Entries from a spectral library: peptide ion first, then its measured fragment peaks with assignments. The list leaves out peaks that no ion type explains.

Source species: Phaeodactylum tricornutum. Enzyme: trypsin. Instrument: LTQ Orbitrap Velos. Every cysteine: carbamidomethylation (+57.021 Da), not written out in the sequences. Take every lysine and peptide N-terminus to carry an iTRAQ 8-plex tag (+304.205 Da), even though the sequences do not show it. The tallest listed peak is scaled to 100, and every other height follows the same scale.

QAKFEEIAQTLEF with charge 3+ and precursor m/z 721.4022
102.055 31 Imm-E
166.086 34 y1
215.139 20 int. TL
243.135 20 int. EI
277.119 50 y2-H2O
305.210 28 cleaved tag
433.272 15 b1
468.803 22 b3++
542.339 19 b4++
606.860 27 b5++
671.381 100 b6++
727.923 76 b7++
763.440 83 b8++
827.470 65 b9++
868.989 85 b10-H2O++
877.996 34 b10++
Conf.: secure

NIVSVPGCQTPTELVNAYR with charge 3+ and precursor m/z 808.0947
175.119 9 y1
315.112 15 int. PGC
409.219 5 y3
419.252 17 b1
443.171 17 int. PGCQ
504.340 6 a2
523.262 13 y4
531.783 9 y9++
532.336 24 b2
544.219 9 int. PGCQT
622.328 10 y5
631.404 21 b3
700.426 25 b4-H2O
718.437 38 b4
735.415 11 y6
789.512 6 a5
794.381 9 y14-H2O++
799.497 36 b5-H2O
803.388 8 y14++
817.505 53 b5
864.457 11 y7
965.506 13 y8
971.579 5 b7
1044.544 5 y9-H2O
1062.558 100 y9
1131.607 6 b8
1163.606 21 y10
1291.668 5 y11
1360.711 7 b10
1605.756 9 y14
Conf.: secure